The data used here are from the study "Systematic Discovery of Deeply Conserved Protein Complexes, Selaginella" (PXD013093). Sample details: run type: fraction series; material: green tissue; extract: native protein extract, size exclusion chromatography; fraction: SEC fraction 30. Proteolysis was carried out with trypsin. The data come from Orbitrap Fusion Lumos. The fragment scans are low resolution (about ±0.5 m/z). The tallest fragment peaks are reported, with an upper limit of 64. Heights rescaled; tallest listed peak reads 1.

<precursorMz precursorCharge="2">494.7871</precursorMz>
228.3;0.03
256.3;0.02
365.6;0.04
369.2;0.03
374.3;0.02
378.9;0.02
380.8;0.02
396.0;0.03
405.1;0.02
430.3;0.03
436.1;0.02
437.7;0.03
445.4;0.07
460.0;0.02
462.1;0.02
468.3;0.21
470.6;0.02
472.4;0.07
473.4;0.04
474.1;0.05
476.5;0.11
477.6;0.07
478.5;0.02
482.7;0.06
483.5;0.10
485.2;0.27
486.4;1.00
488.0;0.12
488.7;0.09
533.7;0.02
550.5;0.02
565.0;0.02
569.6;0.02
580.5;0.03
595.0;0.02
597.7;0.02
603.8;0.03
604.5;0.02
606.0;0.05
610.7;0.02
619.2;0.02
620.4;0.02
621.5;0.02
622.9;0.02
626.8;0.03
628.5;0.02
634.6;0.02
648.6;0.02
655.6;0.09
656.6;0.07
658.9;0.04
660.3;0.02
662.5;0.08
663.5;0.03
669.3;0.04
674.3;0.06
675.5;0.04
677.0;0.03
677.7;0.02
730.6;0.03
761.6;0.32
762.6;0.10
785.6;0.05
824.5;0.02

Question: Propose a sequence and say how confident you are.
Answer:
1) VKVESLEGK - 0.95

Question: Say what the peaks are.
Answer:
mz,ion
228.3,b2
662.5,y6
663.5,y6 13C
761.6,y7
762.6,y7 13C
785.6,b7

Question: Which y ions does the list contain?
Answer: y6 and y7.

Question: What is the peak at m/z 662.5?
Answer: For m/z 662.5, the assignment is y6: the last 6 residues (ESLEGK), charge 1+.